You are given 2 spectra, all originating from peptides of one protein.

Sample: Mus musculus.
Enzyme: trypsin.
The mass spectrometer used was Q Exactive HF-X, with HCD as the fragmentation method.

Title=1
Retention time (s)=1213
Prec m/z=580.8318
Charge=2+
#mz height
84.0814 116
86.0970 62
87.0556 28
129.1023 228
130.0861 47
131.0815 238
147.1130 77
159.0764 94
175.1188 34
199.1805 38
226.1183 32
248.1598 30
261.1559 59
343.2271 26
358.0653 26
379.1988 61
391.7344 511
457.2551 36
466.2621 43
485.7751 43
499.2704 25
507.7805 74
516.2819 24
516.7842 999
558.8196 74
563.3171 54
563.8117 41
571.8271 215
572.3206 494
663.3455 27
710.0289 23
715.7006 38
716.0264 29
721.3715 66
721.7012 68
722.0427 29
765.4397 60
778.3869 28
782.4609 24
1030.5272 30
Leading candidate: ILRGRADMTK
P(correct): 99%
Marked peaks: {"y1": 147.1130, "y2": 248.1598, "y3": 379.1988, "y6": 721.3715, "y7": 778.3869, "b7": 782.4609, "b7 2+": 391.7344, "b8 2+": 457.2551, "b9 2+": 507.7805, "y1-H2O": 129.1023, "y1-NH3": 130.0861, "b7-NH3": 765.4397, "b9-NH3 2+": 499.2704, "a2": 199.1805, "p-H2O 2+": 571.8271, "p-NH3 2+": 572.3206, "Imm-K-NH3": 84.0814, "Imm-L/I": 86.0970}

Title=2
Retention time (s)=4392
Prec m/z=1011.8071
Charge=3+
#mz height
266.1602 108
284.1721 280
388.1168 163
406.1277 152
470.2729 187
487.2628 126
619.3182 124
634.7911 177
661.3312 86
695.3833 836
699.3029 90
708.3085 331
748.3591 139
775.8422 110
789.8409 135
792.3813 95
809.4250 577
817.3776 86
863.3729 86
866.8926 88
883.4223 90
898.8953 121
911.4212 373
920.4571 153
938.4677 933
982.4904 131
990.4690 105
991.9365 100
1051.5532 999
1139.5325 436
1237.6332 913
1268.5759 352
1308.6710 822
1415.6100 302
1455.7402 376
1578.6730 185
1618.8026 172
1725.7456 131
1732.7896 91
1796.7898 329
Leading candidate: SRSGVSSSYVEEM[+15.9949]YFAWLENPQSVHK
P(correct): 99%
Marked peaks: {"y2": 284.1721, "y4": 470.2729, "y6": 695.3833, "y7": 809.4250, "y8": 938.4677, "y9": 1051.5532, "y10": 1237.6332, "y10 2+": 619.3182, "y11": 1308.6710, "y12": 1455.7402, "y13": 1618.8026, "y14 2+": 883.4223, "b5": 487.2628, "b7": 661.3312, "b8": 748.3591, "b9": 911.4212, "b11": 1139.5325, "b12": 1268.5759, "b12 2+": 634.7911, "b13": 1415.6100, "b13 2+": 708.3085, "b14": 1578.6730, "b14 2+": 789.8409, "b15": 1725.7456, "b15 2+": 863.3729, "b16": 1796.7898, "b16 2+": 898.8953, "b17 2+": 991.9365, "y2-H2O": 266.1602, "y8-H2O": 920.4571, "b13-H2O 2+": 699.3029, "b16-CH4SO": 1732.7896, "p-CH4SO 3+": 990.4690, "internal EEM[+15.9949]-H2O": 388.1168, "internal EEM[+15.9949]": 406.1277}

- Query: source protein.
  2-oxoglutarate dehydrogenase-like, mitochondrial (Ogdhl, E9Q7L0).

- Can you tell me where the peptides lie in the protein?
  SRSGVSSSYVEEMYFAWLENPQSVHK (43-68), ILRGRADMTK (644-653).

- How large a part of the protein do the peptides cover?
  36 of 1029 residues covered (3%).